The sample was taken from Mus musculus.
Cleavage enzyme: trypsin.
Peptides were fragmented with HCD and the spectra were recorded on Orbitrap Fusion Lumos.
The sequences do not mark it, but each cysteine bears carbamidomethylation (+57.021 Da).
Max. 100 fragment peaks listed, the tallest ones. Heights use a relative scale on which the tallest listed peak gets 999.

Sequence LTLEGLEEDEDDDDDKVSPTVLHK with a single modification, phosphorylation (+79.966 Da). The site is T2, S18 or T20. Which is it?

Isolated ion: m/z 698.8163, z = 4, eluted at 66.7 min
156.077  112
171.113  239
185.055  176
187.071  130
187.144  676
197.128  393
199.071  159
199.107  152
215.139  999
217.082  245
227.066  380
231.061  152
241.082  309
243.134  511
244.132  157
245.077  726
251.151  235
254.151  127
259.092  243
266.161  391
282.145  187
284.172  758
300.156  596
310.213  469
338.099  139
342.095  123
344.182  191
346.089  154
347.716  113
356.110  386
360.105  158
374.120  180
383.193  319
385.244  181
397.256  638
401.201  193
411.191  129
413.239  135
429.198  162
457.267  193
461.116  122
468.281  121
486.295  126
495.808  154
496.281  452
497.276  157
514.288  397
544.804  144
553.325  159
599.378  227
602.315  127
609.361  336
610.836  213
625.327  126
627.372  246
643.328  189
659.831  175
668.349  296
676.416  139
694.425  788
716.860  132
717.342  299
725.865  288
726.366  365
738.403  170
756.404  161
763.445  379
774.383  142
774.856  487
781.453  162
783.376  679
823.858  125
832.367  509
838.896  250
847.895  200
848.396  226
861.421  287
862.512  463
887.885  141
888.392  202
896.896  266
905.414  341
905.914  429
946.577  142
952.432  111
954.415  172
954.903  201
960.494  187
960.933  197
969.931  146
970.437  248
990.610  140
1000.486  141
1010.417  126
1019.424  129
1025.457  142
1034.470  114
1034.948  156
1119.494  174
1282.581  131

There is a fit between y6^2+ at 347.716 and y6 at 694.425 and S18, and none between y6^2+ at 347.716 and y6 at 694.425 and T20. Placement on S18 fits b2 at 215.139, y13^2+ at 774.856 and y14^2+ at 832.367; placement on T2 does not. The position is S18, as in LTLEGLEEDEDDDDDKVS[Phospho]PTVLHK.

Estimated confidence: 0.99
Explained peaks: y2 284.17, y3 397.26, y6 694.43, y6^2+ 347.72, y7 861.42, y8 960.49, y9^2+ 544.80, y10^2+ 602.32, y11^2+ 659.83, y12^2+ 717.34, y13^2+ 774.86, y14^2+ 832.37, y15^2+ 896.90, y16^2+ 954.42, b2 215.14, b4 457.27, b5 514.29, b6 627.37, b7 756.40, b9 1000.49, y2-18 266.16, y6-18 676.42, y7-98 763.45, y8-98 862.51, y9-98 990.61, y9-98^2+ 495.81, y10-98^2+ 553.33, y11-98^2+ 610.84, y12-98^2+ 668.35, y13-98^2+ 725.87, y14-98^2+ 783.38, y14-17^2+ 823.86, y15-98^2+ 847.90, y15-18^2+ 887.89, y16-98^2+ 905.41, y17-98^2+ 969.93, y17-17^2+ 1010.42, y18-98^2+ 1034.47, y20-98^2+ 1119.49, b2-18 197.13, b3-18 310.21, b5-18 496.28, b6-18 609.36, b7-18 738.40, a2 187.14, a5 486.30, a6 599.38, GL internal 171.11, EG internal 187.07, PT internal 199.11, ED-28 internal 217.08, ED-18 internal 227.07, DD internal 231.06, EE-18 internal 241.08, LE internal 243.13, DK internal 244.13, ED internal 245.08, LH internal 251.15, EE internal 259.09, LEG-18 internal 282.15, LEG internal 300.16, DED-18 internal 342.10, TLE internal 344.18, DDD internal 346.09, EED-18 internal 356.11, DED internal 360.11, EED internal 374.12, TLEG internal 401.20, LEGL internal 413.24, EGLE internal 429.20, DDDD internal 461.12, y13-98^2+ iso1 726.37, y15-98^2+ iso1 848.40, y15-18^2+ iso1 888.39, y16-98^2+ iso1 905.91, y17-98^2+ iso1 970.44